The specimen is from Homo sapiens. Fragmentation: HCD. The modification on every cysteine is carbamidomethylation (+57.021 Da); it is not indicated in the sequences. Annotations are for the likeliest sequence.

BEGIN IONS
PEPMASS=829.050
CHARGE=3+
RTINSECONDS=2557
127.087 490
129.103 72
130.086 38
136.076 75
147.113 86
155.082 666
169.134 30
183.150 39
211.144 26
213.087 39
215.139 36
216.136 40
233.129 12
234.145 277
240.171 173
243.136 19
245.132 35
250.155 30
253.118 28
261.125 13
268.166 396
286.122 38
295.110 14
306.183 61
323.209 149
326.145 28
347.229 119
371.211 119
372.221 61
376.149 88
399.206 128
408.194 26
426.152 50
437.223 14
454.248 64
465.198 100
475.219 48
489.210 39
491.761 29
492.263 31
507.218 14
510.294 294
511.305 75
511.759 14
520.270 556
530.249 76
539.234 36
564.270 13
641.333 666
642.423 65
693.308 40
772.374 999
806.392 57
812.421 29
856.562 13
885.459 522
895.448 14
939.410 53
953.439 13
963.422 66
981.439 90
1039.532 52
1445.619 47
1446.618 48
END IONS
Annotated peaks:
772.374: y6+
641.333: y5+
155.082: int. GP
520.270: y9++
885.459: y7+
127.087: int. GP-CO
268.166: int. GPL
510.294: y4+
234.145: y2+
399.206: int. GPLM
347.229: y3+
147.113: y1+
136.076: immonium Y
129.103: y1-H2O+
1039.532: y9+
426.152: int. MMY
216.136: y2-H2O+
183.150: int. PL-CO
213.087: int. DP
130.086: y1-NH3+
539.234: int. LMMY
245.132: int. LM
492.263: y8++ isotope
491.761: y8++
211.144: int. PL
408.194: int. MYI
511.759: y9-NH3++
295.110: int. MY
Match: [Carbamyl]-DEAAMGIKSCDPKGPLMMYISK
How sure: highly likely
Formula: C105H173N27O34S4 | Share of listed intensity explained: 76% | Backbone bonds with an ion: 9 of 21